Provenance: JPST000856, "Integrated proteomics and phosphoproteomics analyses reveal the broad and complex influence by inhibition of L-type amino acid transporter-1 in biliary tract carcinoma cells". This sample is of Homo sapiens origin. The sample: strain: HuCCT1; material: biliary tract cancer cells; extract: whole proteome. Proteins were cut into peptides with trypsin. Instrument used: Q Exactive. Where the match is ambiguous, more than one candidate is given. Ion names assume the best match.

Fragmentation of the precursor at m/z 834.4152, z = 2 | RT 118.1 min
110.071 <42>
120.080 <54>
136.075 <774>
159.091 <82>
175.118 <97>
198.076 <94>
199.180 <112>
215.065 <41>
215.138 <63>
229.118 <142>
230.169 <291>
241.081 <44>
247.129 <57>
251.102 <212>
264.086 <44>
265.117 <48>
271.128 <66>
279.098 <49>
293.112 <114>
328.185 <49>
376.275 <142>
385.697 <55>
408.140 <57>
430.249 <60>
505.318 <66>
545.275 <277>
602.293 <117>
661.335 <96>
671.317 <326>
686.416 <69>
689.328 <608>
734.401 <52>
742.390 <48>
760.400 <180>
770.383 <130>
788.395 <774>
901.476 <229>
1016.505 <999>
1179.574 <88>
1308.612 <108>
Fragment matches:
y(2) 247.13
b(2) 430.25
b(3) 545.28
b(4) 602.29
b(5) 689.33
b(6) 788.40
b(7) 901.48
b(8) 1016.51
b(9) 1179.57
b(10) 1308.61
y(2)-H2O 229.12
b(5)-H2O 671.32
b(6)-H2O 770.38
a(5) 661.34
a(6) 760.40
int. DY-CO 251.10
int. YE-CO 265.12
int. DY 279.10
int. YE 293.11
int. VID 328.19
int. DYE 408.14
immonium Y 136.08
tag ion 230.17
Match: [+229.1629]-AEDGSVIDYELID (secure, 99%)
Modifications: a TMT 6/10/11-plex tag on the N-terminus | Chemical formula: C70[13C]4H115N14[15N]O28 | Calculated monoisotopic mass: 1666.8141 Da | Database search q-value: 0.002 | Residues whose order the peaks leave open: A1-E2, I12-D13